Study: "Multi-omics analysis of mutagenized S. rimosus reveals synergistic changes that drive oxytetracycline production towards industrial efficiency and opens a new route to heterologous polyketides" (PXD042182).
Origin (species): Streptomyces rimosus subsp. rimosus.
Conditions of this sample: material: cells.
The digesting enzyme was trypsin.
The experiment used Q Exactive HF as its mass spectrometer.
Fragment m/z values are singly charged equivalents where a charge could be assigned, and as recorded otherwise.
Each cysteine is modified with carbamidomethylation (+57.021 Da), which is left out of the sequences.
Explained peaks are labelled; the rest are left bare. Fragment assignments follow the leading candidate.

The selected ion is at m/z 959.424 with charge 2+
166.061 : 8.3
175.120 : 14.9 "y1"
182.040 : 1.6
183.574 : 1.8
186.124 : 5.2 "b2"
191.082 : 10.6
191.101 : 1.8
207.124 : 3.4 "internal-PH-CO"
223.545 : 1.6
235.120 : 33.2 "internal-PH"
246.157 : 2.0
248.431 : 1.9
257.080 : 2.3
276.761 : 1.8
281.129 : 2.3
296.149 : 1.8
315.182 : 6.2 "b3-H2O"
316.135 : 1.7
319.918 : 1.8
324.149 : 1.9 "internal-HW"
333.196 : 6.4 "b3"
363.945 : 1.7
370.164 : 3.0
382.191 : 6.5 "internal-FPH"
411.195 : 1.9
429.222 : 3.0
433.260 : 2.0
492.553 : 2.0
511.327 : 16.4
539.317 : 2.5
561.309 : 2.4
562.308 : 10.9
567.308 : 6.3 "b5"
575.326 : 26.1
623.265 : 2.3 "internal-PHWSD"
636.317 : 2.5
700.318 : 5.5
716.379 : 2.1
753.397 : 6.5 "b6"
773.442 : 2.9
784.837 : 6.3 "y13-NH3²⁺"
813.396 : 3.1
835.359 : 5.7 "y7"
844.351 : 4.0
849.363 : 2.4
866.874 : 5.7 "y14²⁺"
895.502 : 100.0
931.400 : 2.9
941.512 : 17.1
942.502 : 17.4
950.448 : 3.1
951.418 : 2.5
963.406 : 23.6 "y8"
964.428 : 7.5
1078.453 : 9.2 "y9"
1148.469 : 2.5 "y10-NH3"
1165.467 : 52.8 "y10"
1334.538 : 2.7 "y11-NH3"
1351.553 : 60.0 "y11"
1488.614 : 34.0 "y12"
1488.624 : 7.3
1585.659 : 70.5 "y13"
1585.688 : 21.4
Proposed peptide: GKFPHWSDQGNNCNTR
Chance of being right: 99%
Chemical formula: C80H116N28O26S
Calculated mass: 1916.8336 Da
Matched intensity: 54%
Source protein: GmrSD restriction endonucleases C-terminal domain-containing protein (SRIMR7_28510, A0ABY3Z708)
Protein's organism: Streptomyces rimosus
Precursor neutral mass: 1916.833 Da